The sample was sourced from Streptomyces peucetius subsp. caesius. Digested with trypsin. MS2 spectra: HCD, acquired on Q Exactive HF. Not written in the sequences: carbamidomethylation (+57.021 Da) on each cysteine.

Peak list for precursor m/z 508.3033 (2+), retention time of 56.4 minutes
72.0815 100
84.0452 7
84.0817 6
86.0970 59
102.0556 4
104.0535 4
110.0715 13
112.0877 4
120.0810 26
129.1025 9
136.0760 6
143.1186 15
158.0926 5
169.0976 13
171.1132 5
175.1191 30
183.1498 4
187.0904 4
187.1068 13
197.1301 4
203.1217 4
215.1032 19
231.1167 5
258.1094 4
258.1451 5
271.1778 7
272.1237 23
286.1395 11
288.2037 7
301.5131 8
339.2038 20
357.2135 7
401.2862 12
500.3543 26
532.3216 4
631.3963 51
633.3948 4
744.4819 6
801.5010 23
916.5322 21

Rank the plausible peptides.
VN(+0.98)GLMVILR
Probability: 0.99
Other contenders: -

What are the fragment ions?
imm(V) = 72.0815, imm(L/I) = 86.0970, imm(M) = 104.0535, imm(R-NH3) = 112.0877, int. GL-CO = 143.1186, y1-NH3 = 158.0926, int. GL = 171.1132, y1 = 175.1191, a2 = 187.1068, int. MV-CO = 203.1217, b2 = 215.1032, int. MV = 231.1167, y2-NH3 = 271.1778, b3 = 272.1237, int. N(+0.98)GL = 286.1395, y2 = 288.2037, y3 = 401.2862, y4 = 500.3543, y5 = 631.3963, y6 = 744.4819, y7 = 801.5010, y8 = 916.5322

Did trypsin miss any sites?
None.

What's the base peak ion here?
At m/z 72.0815 the ion is imm(V), which denotes the immonium ion of valine.